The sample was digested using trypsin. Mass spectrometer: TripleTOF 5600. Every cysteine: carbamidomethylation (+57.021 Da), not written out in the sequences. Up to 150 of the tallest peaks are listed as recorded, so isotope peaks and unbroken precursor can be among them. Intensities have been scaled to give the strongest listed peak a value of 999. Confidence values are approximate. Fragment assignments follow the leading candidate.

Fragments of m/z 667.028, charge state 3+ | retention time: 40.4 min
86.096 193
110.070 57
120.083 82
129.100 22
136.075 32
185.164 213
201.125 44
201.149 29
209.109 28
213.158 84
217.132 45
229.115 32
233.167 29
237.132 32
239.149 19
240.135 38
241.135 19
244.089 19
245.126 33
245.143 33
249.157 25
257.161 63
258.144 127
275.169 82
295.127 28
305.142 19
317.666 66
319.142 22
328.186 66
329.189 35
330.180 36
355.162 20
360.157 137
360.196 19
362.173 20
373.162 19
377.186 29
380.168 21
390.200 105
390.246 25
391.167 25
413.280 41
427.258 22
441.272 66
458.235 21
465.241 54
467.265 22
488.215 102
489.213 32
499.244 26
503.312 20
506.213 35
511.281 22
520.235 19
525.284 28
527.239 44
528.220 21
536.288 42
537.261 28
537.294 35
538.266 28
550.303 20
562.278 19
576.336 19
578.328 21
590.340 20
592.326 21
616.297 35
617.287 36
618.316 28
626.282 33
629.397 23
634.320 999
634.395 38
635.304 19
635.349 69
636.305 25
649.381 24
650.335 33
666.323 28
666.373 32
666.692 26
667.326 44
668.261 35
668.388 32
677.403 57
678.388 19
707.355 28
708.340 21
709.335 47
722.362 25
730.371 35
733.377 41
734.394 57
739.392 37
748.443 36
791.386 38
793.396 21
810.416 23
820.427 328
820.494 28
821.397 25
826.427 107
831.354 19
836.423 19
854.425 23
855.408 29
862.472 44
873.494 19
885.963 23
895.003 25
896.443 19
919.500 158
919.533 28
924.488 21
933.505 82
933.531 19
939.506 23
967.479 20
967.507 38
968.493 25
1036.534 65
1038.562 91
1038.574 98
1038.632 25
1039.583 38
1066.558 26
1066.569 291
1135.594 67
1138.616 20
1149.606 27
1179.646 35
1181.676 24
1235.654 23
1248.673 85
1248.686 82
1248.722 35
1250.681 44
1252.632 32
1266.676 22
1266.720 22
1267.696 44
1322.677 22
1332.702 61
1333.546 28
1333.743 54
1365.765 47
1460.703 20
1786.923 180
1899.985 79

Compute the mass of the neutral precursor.
Applying (m/z − 1.00728) × 3 yields 1998.062 Da.

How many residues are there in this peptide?
18 residues long.

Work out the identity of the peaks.
y5 (634.32), y7 (820.43), b10 (1066.57), a2 (185.16), imm L/I (86.10), y16 (1786.92), b9 (919.50), int. PFD (360.16), y2-NH3 (258.14), y3 (390.20), int. PFDQ (488.22), a10 (1038.57), b12-H2O (1248.67), b2 (213.16), y2 (275.17), imm F (120.08), y8 (933.51), y17 (1899.99), b4 (441.27), y5 2+ (317.67), b3 (328.19), y2-H2O (257.16), imm H (110.07), b6 (677.40), b13 (1365.77), int. PF-CO (217.13), b8 (862.47), int. IS (201.13), y6 (733.38), a10 13C (1039.58), b7 (748.44), y5-NH3 (617.29), y13 2+ (730.37), y5-H2O (616.30), b11 (1179.65), int. PF (245.13), y4 (537.26), b10-NH3 2+ (525.28), b16-NH3 2+ (854.43), int. NGF (319.14), y12 (1322.68), y8 2+ (467.27), b12 (1266.68), int. HANG (380.17), b11 2+ (590.34), y4-NH3 (520.24)

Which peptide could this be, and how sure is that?
VIDLVHANGFISVPFDQK
Confidence in the match: 0.99

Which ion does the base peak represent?
The ion y5 accounts for m/z 634.320: the last 5 residues (PFDQK), charge 1+.